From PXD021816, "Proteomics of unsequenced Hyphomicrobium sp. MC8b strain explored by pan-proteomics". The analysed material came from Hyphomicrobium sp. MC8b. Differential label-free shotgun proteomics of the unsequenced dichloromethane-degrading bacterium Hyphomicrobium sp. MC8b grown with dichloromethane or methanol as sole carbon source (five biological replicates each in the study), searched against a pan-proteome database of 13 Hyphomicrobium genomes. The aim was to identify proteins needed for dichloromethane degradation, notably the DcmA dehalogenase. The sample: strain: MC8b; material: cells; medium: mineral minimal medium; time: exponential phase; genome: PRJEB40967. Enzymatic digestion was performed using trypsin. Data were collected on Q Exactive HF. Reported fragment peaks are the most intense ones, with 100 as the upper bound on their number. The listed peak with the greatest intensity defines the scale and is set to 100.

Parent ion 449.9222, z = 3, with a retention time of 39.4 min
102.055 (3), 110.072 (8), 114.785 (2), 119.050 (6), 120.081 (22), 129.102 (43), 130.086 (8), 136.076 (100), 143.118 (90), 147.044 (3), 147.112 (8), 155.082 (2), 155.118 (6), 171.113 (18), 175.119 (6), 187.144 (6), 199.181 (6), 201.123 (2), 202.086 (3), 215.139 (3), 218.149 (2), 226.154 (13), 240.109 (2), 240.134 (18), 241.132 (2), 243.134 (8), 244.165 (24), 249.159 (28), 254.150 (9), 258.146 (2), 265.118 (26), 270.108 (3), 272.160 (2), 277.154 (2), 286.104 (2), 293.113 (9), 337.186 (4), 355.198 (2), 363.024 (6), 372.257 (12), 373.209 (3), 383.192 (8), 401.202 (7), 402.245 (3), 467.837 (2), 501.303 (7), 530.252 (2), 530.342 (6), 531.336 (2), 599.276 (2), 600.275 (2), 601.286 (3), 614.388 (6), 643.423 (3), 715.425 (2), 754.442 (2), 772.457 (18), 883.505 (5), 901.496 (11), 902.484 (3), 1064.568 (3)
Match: GLIYEGTLEKPK
ID confidence: confident, 99%
Alternative assignments: none
Chemical formula: C62H102N14O19
Theoretical neutral mass: 1346.7446 Da
Explained intensity: 79%
Cleavages seen: 10 of 11
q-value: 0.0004
Protein: Arginine--tRNA ligase (argS, A0A1I7NEG5)
Interpreted peaks: 136.076 Y immonium, 143.118 a2, 129.102 y1-H2O, 249.159 internal IY-CO, 265.118 internal YE-CO, 244.165 y2, 240.134 internal EK-H2O, 171.113 b2, 772.457 y7, 226.154 y2-H2O, 372.257 y3, 901.496 y8, 293.113 internal YE, 254.150 internal GTL-H2O, 147.112 y1, 130.086 y1-NH3, 243.134 internal LE, 401.202 internal EGTL, 501.303 y4, 187.144 internal TL-CO, 614.388 y5, 337.186 internal EKP-H2O, 1064.568 y9, 215.139 internal TL, 102.055 E immonium, 258.146 internal EK, 277.154 internal IY, 355.198 internal EKP, 272.160 internal GTL, 754.442 y7-H2O, 715.425 y6